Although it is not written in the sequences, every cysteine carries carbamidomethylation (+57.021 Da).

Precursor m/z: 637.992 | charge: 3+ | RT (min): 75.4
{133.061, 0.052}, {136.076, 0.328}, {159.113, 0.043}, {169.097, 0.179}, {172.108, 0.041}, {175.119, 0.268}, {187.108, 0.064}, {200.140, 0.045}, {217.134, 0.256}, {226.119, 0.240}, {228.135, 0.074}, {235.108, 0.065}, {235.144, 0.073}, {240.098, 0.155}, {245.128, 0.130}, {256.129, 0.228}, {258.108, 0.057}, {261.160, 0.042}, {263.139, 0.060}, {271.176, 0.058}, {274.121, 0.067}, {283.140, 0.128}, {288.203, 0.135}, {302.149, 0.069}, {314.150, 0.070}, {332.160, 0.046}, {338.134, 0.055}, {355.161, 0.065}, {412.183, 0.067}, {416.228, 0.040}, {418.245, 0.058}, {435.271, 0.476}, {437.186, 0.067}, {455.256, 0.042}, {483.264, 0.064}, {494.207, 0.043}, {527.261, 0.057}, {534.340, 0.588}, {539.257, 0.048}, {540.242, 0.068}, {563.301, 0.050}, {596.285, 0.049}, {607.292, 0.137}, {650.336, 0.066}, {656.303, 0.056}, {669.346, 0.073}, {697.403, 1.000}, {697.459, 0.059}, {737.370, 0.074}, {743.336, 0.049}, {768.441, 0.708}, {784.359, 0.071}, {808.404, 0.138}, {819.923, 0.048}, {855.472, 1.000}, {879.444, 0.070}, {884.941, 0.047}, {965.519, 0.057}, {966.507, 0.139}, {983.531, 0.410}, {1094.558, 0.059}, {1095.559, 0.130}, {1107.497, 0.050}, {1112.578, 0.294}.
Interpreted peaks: 175.119 (y1 +R); 288.203 (y2 +I); 435.271 (y3 +F); 534.340 (y4 +V); 697.403 (y5 +Y); 768.441 (y6 +A); 855.472 (y7 +S); 983.531 (y8 +Q); 1112.578 (y9 +E); 669.346 (y11++ +PQ); 819.923 (y14++ +PFG); 187.108 (b2 +VS); 271.176 (y2-NH3); 418.245 (y3-NH3); 965.519 (y8-H2O); 966.507 (y8-NH3); 483.264 (y8-H2O++); 1094.558 (y9-H2O); 169.097 (b2-H2O); 256.129 (b3-H2O); 159.113 (a2); 217.134 (internal PF-CO); 226.119 (internal PQ); 235.108 (internal AY); 235.144 (internal YV-CO); 240.098 (internal QE-H2O); 245.128 (internal PF); 258.108 (internal QE); 261.160 (internal FI); 263.139 (internal YV); 283.140 (internal GPQ); 302.149 (internal PFG); 314.150 (internal SPF-H2O); 332.160 (internal SPF); 355.161 (internal PQE); 412.183 (internal GPQE); 527.261 (internal PFGPQ); 656.303 (internal PFGPQE); 136.076 (immonium Y)
Plausible peptides:
1. VSSPFGPQEQSAYVFIR - 0.99
Modifications: none | Formula: C88H130N22O26 | Calculated monoisotopic mass: 1910.9527 Da | Explained intensity: 83% | Bond coverage: 12 of 16 | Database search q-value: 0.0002 | Source protein: Myomesin-3 (Myom3, A2ABU4) | Taxon: Mus musculus | Order not shown by the fragments: V1-S2, P4-G6, P7-Q8

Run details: Sample from Mus musculus. Recorded for this sample: material: soleus muscle fiber sarcoplasm, laser-microdissected; extract: tryptic digest. The proteins had been digested by trypsin. Acquired on Q Exactive.